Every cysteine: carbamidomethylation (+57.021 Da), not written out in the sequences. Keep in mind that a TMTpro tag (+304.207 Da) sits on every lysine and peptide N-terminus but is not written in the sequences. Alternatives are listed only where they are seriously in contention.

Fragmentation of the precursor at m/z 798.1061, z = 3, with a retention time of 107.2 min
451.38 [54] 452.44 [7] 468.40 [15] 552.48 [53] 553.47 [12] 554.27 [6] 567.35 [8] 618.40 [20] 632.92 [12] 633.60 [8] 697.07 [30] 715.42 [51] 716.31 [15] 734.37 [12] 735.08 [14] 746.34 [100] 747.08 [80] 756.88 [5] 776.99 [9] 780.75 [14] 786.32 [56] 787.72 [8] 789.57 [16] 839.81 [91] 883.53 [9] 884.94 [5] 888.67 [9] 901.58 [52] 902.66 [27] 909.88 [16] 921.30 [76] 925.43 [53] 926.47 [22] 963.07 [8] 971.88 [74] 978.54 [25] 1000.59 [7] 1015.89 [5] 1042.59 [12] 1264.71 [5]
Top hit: GSFSEIPELQVWYTK - secure, 99%
Chemical formula: C100[13C]14H172N20[15N]4O31; Mass error: -0.3 ppm; Share of listed intensity explained: 70%; Bonds covered: 7 of 14; Species: Homo sapiens
Annotation: 451.38 -> y1 | 552.48 -> y2 | 715.42 -> y3 | 901.58 -> y4 | 1000.59 -> y5 | 734.37 -> y9++ | 925.43 -> b6 | 1264.71 -> b9 | 632.92 -> b9++ | 697.07 -> b10++ | 746.34 -> b11++ | 839.81 -> b12++ | 921.30 -> b13++ | 971.88 -> b14++ | 883.53 -> y4-H2O | 567.35 -> b8-H2O++ | 452.44 -> y1 13C | 553.47 -> y2 13C | 716.31 -> y3 13C | 902.66 -> y4 13C | 926.47 -> b6 13C

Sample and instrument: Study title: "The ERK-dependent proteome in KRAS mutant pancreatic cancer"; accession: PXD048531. Species sampled: Homo sapiens. Sample conditions: material: cultured cells; health: pancreatic ductal adenocarcinoma (KRAS mutant); extract: total peptides (global proteome); multiplexed conditions: SCH772984 1 uM vs vehicle (DMSO), 1 h and 24 h; fraction: 15. Digestion was done with trypsin. Spectra from Orbitrap Fusion Lumos, fragmentation method CID. Expect fragment mass errors of up to 0.5 m/z.